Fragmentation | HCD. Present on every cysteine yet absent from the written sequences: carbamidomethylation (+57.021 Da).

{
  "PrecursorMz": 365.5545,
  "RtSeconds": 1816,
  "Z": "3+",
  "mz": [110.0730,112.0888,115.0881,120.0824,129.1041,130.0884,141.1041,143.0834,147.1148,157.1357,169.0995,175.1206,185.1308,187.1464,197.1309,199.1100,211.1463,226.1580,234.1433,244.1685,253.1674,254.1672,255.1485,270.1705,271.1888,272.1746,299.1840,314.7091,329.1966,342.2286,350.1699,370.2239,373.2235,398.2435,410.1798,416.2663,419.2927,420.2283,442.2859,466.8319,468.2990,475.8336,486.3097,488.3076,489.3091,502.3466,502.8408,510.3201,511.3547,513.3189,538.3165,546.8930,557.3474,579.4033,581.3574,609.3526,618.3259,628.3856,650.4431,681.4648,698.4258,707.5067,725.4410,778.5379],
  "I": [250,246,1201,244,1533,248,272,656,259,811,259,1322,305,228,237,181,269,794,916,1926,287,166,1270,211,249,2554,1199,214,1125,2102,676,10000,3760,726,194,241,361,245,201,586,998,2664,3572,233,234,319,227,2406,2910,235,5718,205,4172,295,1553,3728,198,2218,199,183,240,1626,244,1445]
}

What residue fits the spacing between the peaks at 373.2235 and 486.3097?
It works out to 113.0862, which fits leucine or isoleucine (L/I) (residue mass 113.0841).

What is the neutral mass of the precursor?
1093.642 Da, found by subtracting 1.00728 from the m/z and multiplying the difference by 3.

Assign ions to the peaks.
{"370.2239": "b4", "538.3165": "b6", "557.3474": "y5", "373.2235": "y3", "609.3526": "b7", "486.3097": "y4", "272.1746": "y2", "510.3201": "a6", "628.3856": "y6", "342.2286": "a4", "581.3574": "a7", "175.1206": "y1", "255.1485": "y2-NH3", "115.0881": "AA-CO internal", "299.1840": "b3", "468.2990": "y4-H2O", "234.1433": "b5++", "157.1357": "AL-CO internal", "143.0834": "AA internal", "185.1308": "AL internal", "141.1041": "AP-CO internal", "169.0995": "AP internal", "271.1888": "a3", "112.0888": "imm R-NH3", "725.4410": "y7", "270.1705": "y5-H2O++", "199.1100": "TP internal"}

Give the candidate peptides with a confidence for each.
1. RAAAPAALTPR (0.99)

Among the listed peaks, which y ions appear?
y1, y2, y3, y4, y5, y6 and y7.

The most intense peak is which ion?
What appears at m/z 370.2239 is b4, namely the first 4 residues (RAAA), charge 1+.

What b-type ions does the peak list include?
b3, b4, b5, b6 and b7.

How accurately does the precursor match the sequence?
That is an error of +5.5 ppm, since the calculated m/z is 365.5525.